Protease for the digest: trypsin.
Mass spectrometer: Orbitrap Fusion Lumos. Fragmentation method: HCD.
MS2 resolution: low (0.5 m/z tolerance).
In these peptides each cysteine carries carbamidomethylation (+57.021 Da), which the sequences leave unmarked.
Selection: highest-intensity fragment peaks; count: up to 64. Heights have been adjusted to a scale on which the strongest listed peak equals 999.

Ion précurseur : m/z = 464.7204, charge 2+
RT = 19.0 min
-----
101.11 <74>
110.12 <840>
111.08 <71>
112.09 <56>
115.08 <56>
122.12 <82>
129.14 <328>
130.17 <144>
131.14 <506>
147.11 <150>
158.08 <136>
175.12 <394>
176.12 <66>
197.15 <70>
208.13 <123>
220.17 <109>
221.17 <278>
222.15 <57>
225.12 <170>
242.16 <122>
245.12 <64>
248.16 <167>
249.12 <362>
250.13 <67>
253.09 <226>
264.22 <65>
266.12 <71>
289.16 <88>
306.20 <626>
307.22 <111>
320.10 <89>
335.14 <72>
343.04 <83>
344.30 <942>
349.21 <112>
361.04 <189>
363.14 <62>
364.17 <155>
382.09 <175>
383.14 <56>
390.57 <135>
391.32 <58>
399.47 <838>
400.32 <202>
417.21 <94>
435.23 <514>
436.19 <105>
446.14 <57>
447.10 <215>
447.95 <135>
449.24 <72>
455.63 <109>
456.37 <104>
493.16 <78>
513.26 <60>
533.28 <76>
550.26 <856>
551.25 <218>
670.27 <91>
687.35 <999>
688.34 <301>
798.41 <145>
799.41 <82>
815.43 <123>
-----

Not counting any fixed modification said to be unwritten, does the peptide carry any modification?
Negative.

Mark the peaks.
ion	m/z
y1 +R	175.12
y2 +M	306.20
y3 +E	435.23
y4 +D	550.26
y5 +H	687.35
y5++	344.30
y6 +Q	815.43
b2 +LQ	242.16
y1-NH3	158.08
y2-NH3	289.16
y3-H2O	417.21
y4-NH3	533.28
y5-NH3	670.27
y5-H2O++	335.14
b2-NH3	225.12
precursor-H2O++	455.63
immonium H	110.12
y3 13C	436.19
y4 13C	551.25
y5 13C	688.34

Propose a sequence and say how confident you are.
{"LQHDEMR": "99%"}

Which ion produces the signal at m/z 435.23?
The signal at m/z 435.23 corresponds to y3, namely the last 3 residues (EMR), charge 1+.

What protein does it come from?
Uncharacterized protein (Tb08.5H5.480, Q57UJ2), residues 47 to 53.

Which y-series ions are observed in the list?
y1, y2, y3, y4, y5 and y6.

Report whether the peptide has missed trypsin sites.
No.